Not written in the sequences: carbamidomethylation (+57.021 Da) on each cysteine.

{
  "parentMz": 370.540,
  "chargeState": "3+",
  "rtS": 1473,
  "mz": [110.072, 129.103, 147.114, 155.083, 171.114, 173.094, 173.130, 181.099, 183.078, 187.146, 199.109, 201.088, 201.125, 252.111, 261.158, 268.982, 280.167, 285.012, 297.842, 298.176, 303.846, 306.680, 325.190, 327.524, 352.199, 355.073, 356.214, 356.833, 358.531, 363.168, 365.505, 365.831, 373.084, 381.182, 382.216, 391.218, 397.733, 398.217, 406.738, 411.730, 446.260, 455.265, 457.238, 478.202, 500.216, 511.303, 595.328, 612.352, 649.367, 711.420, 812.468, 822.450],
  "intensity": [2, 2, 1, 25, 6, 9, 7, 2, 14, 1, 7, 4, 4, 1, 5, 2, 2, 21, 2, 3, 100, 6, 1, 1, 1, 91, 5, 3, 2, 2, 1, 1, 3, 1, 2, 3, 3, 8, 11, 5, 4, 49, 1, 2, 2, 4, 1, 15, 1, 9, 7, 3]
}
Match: EAPTVTLHNK
Confidence: 99%
Formula: C48H80N14O16; Bonds covered: 9 of 9; From protein: BPI fold-containing family B member 3 (BPIFB3, P59826); Organism: Homo sapiens; Neutral mass: 1108.598 Da
Identified fragments: 110.072 (imm H); 129.103 (y1-H2O+); 147.114 (y1+); 173.094 (a2+); 183.078 (b2-H2O+); 201.088 (b2+); 261.158 (y2+); 280.167 (internal-PTV-H2O); 298.176 (internal-PTV); 303.846 (y8+++); 306.680 (y5++); 327.524 (y9+++); 352.199 (internal-TLH); 356.214 (y6++); 381.182 (b4-H2O+); 397.733 (y7-H2O++); 398.217 (y3+); 406.738 (y7++); 446.260 (y8-H2O++); 455.265 (y8++); 511.303 (y4+); 595.328 (y5-NH3+); 612.352 (y5+); 649.367 (internal-PTVTLH); 711.420 (y6+); 812.468 (y7+)

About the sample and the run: Sample: Homo sapiens. The digestion used trypsin. The experiment used HCD for fragmentation.